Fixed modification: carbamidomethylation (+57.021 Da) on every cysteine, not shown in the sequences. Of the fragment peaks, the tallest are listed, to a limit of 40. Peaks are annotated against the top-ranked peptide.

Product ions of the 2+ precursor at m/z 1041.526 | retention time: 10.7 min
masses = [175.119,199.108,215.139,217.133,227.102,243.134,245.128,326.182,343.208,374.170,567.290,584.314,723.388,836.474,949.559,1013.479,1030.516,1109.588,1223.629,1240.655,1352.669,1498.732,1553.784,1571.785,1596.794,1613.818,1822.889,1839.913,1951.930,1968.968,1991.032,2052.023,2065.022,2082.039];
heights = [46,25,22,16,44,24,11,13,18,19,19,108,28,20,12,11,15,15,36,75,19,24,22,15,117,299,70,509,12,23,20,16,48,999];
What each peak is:
* 175.119 = y1
* 199.108 = internal-EP-CO
* 215.139 = a2
* 217.133 = internal-PF-CO
* 227.102 = internal-EP
* 243.134 = b2
* 245.128 = internal-PF
* 326.182 = y3-NH3
* 343.208 = y3
* 374.170 = internal-EPF
* 567.290 = y6-NH3
* 584.314 = y6
* 723.388 = y7-NH3
* 836.474 = y8-NH3
* 949.559 = y9-NH3
* 1109.588 = y10-NH3
* 1223.629 = y11-NH3
* 1240.655 = y11
* 1352.669 = y12-NH3
* 1498.732 = b12
* 1596.794 = y14-NH3
* 1613.818 = y14
* 1822.889 = y16-NH3
* 1839.913 = y16
* 1951.930 = y17-NH3
* 1968.968 = y17
* 2082.039 = parent
Peptide: IEPEPFENCLLRPGSPAR
Match confidence: probable, 90%
Modifications: only the fixed ones
Monoisotopic mass: 2081.0364 Da
Share of listed intensity explained: 95%
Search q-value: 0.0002
Measured neutral mass: 2081.037 Da
Stretches of unproven order: P3-E4, P5-E7, N8-R12, P13-S15, P16-A17

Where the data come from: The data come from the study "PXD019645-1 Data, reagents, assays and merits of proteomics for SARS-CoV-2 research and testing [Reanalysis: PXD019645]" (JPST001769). The digestion used trypsin. The instrument in this experiment was Orbitrap Fusion Lumos.